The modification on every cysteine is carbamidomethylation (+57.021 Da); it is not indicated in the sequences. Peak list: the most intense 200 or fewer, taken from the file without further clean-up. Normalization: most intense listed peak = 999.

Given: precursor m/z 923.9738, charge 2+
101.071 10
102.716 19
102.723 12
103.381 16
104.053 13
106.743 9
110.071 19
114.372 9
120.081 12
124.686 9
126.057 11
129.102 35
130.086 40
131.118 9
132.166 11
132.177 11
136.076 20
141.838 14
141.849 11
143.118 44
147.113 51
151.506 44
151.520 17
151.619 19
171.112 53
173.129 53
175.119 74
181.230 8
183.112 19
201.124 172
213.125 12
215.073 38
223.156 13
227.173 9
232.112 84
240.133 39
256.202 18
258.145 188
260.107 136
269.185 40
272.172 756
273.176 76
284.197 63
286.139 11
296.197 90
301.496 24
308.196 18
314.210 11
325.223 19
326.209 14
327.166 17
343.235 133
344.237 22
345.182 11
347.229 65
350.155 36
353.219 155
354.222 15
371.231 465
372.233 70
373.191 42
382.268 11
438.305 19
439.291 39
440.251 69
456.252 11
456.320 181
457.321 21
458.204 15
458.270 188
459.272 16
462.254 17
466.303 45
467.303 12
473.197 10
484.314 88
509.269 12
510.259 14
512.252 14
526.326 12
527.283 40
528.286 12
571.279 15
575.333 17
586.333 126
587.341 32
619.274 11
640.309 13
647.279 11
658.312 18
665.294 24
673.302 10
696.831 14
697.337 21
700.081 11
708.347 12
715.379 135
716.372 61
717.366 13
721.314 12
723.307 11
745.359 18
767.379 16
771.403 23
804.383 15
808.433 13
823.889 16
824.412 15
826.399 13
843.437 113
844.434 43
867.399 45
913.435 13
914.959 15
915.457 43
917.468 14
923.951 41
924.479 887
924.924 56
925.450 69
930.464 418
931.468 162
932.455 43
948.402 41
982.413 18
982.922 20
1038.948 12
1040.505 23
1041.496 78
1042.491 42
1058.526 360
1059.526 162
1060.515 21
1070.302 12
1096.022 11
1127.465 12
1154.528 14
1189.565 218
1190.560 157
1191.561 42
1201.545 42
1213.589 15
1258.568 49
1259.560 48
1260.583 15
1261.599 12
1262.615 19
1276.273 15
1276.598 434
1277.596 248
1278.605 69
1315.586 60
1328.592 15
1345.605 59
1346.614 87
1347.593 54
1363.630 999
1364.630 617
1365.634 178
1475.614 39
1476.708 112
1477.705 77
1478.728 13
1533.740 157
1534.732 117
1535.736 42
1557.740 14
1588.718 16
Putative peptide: LSLGISSMQSQEQSVPR
Chance of being right: 0.99
Modifications: none | Calculated mass: 1845.9255 Da | Precursor mass error: +4.1 ppm | Share of listed intensity explained: 74% | Bonds covered: 15 of 16 | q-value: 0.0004 | Protein match: BCAR3 adaptor protein, NSP family member (BCAR3, A0A8V0ZIR2) | Neutral mass: 1845.933 Da
Marked peaks:
m/z 101.07: imm. Q
m/z 104.05: imm. M
m/z 143.12: internal LG-CO
m/z 171.11: internal LG
m/z 173.13: a2
m/z 175.12: y1
m/z 183.11: b2-H2O
m/z 201.12: b2
m/z 232.11: internal MQ-CO
m/z 240.13: internal SLG-H2O
m/z 258.15: internal SLG
m/z 260.11: internal MQ
m/z 272.17: y2
m/z 273.18: y2 13C
m/z 284.20: internal LGI
m/z 296.20: b3-H2O
m/z 314.21: b3
m/z 343.24: a4
m/z 344.24: a4 13C
m/z 353.22: b4-H2O
m/z 354.22: b4-H2O 13C
m/z 371.23: b4
m/z 372.23: b4 13C
m/z 456.32: a5
m/z 457.32: a5 13C
m/z 458.27: y4
m/z 459.27: y4 13C
m/z 466.30: b5-H2O
m/z 467.30: b5-H2O 13C
m/z 473.20: internal QSQE
m/z 484.31: b5
m/z 586.33: y5
m/z 587.34: y5 13C
m/z 715.38: y6
m/z 767.38: y14 2+
m/z 771.40: b8-H2O
m/z 826.40: y7-NH3
m/z 843.44: y7
m/z 844.43: y7 13C
m/z 913.44: y8-NH3
m/z 914.96: p-H2O 2+
m/z 915.46: p-NH3 2+
m/z 917.47: b9
m/z 930.46: y8
m/z 931.47: y8 13C
m/z 1040.51: y9-H2O
m/z 1041.50: y9-NH3
m/z 1042.49: y9-NH3 13C
m/z 1058.53: y9
m/z 1059.53: y9 13C
m/z 1189.57: y10
m/z 1190.56: y10 13C
m/z 1191.56: y10 13C2
m/z 1276.60: y11
m/z 1277.60: y11 13C
m/z 1278.61: y11 13C2
m/z 1345.61: y12-H2O
m/z 1346.61: y12-NH3
m/z 1363.63: y12
m/z 1364.63: y12 13C
m/z 1365.63: y12 13C2
m/z 1476.71: b14
m/z 1477.71: b14 13C
m/z 1533.74: y14
m/z 1534.73: y14 13C
m/z 1535.74: y14 13C2
m/z 1557.74: b15-H2O

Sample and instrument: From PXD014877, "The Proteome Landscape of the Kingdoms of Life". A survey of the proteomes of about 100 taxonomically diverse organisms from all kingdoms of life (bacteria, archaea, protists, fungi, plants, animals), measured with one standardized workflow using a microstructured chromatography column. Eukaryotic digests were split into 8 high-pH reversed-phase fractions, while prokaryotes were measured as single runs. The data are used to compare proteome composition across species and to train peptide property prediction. Sample details: organism: Gallus gallus; fraction: high-pH fraction 7. Proteolysis was carried out with trypsin. Mass spectrometer Q Exactive, fragmentation HCD.